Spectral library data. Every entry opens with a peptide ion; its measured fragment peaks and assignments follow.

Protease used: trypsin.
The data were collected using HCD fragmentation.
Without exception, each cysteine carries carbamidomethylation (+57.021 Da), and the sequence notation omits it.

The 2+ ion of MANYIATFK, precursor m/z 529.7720
[
> {74.061, 9.8%} [T immonium]
> {84.045, 8.6%}
> {84.081, 15.1%} [K-17 immonium]
> {86.097, 100.0%} [L/I immonium]
> {87.056, 12.0%} [N immonium]
> {101.072, 5.8%}
> {102.056, 5.5%}
> {104.053, 67.9%} [M immonium]
> {110.072, 19.8%}
> {120.081, 19.7%} [F immonium]
> {127.087, 5.3%}
> {129.102, 17.6%} [y1-18]
> {130.069, 22.8%}
> {130.086, 10.4%} [y1-17]
> {136.076, 20.1%} [Y immonium]
> {141.102, 3.9%}
> {143.118, 3.9%}
> {147.113, 19.1%} [y1]
> {155.082, 4.1%}
> {157.134, 3.4%} [internal-IA-28]
> {158.064, 5.7%}
> {166.061, 5.6%}
> {173.129, 4.7%}
> {175.090, 42.7%} [a2]
> {175.119, 15.0%}
> {183.149, 4.4%}
> {185.129, 4.3%} [internal-IA]
> {186.087, 6.4%} [internal-AN]
> {195.089, 3.4%}
> {199.181, 20.5%}
> {201.124, 5.0%}
> {203.085, 17.6%} [b2]
> {209.140, 3.4%}
> {220.108, 4.3%}
> {227.175, 15.6%}
> {228.134, 7.9%}
> {237.135, 10.5%}
> {250.119, 9.7%} [internal-NY-28]
> {278.114, 7.8%} [internal-NY]
> {291.166, 7.8%}
> {294.182, 10.3%} [y2]
> {317.128, 8.7%} [b3]
> {345.225, 4.5%}
> {349.151, 6.1%} [internal-ANY]
> {385.255, 4.6%}
> {391.197, 6.8%} [internal-NYI]
> {395.229, 12.8%} [y3]
> {448.259, 3.9%} [y4-18]
> {453.207, 3.3%}
> {464.263, 3.8%}
> {466.266, 18.2%} [y4]
> {577.348, 5.6%}
> {579.350, 10.9%} [y5]
> {600.277, 5.8%}
> {605.288, 9.2%}
> {699.340, 5.7%}
> {718.370, 4.3%}
> {742.415, 7.4%} [y6]
> {747.346, 5.3%} [b7-18]
> {812.426, 3.7%}
> {831.455, 5.9%}
> {856.456, 11.2%} [y7]
> {911.489, 3.7%}
> {927.493, 9.3%} [y8]
]
P(correct): 99%

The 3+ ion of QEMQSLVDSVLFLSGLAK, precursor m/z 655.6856
[
> {136.076, 18.6%}
> {147.113, 17.3%} [y1]
> {154.048, 13.0%}
> {175.119, 16.2%}
> {200.140, 52.4%} [y2-18]
> {201.122, 19.1%} [y2-17]
> {203.068, 15.4%} [internal-DS]
> {218.151, 47.5%} [y2]
> {228.136, 21.9%}
> {233.164, 36.3%} [internal-LF-28]
> {258.107, 27.2%} [b2]
> {258.147, 31.4%} [internal-LSG]
> {261.161, 20.6%} [internal-LF]
> {284.125, 21.4%}
> {309.497, 19.4%}
> {388.257, 48.4%} [y4]
> {389.151, 21.4%} [b3]
> {398.199, 20.5%}
> {475.290, 34.1%} [y5]
> {492.014, 20.5%}
> {588.372, 43.8%} [y6]
> {717.327, 42.8%} [b6]
> {735.443, 100.0%} [y7]
> {801.746, 23.2%}
> {848.525, 83.3%} [y8]
> {1188.595, 28.6%}
]
P(correct): 99%

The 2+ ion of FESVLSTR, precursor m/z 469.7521
[
> {69.071, 2.7%}
> {70.066, 39.3%}
> {72.082, 46.7%} [V immonium]
> {74.061, 7.9%} [T immonium]
> {84.045, 11.8%} [E-18 immonium]
> {84.082, 17.7%}
> {86.097, 81.4%} [L/I immonium]
> {87.056, 4.4%}
> {88.040, 4.5%}
> {91.055, 2.8%}
> {101.071, 5.1%}
> {102.056, 12.4%} [E immonium]
> {104.053, 12.9%}
> {110.072, 13.0%}
> {113.071, 22.2%}
> {119.050, 2.8%}
> {120.081, 100.0%} [F immonium]
> {129.103, 19.6%}
> {130.087, 13.2%}
> {136.076, 47.0%}
> {141.102, 5.5%}
> {147.113, 18.2%}
> {159.113, 5.4%} [internal-SV-28]
> {161.074, 8.4%}
> {173.129, 9.1%} [internal-LS-28]
> {175.119, 14.1%} [y1]
> {183.149, 3.9%}
> {185.165, 2.8%}
> {186.092, 6.7%}
> {187.108, 2.8%} [internal-SV]
> {187.144, 2.2%}
> {189.069, 2.8%}
> {197.128, 4.8%}
> {201.124, 5.9%} [internal-LS]
> {203.121, 8.7%}
> {218.150, 6.6%}
> {229.119, 2.4%}
> {231.115, 3.5%}
> {234.145, 3.8%}
> {246.182, 2.6%}
> {249.124, 41.9%} [a2]
> {253.094, 7.3%}
> {259.141, 3.0%} [y2-17]
> {276.167, 2.3%} [y2]
> {277.119, 14.7%} [b2]
> {346.140, 5.6%} [b3-18]
> {346.175, 3.0%} [y3-17]
> {360.192, 2.6%}
> {363.199, 8.3%} [y3]
> {364.151, 3.4%} [b3]
> {366.178, 5.2%}
> {370.738, 2.3%}
> {407.104, 3.2%}
> {437.215, 6.6%}
> {459.255, 2.4%} [y4-17]
> {476.284, 18.0%} [y4]
> {575.352, 6.5%} [y5]
> {606.338, 3.6%}
> {620.312, 3.5%}
> {662.384, 44.7%} [y6]
> {669.364, 4.1%}
> {751.348, 4.4%}
> {773.422, 3.0%} [y7-18]
> {791.429, 8.3%} [y7]
]
P(correct): 99%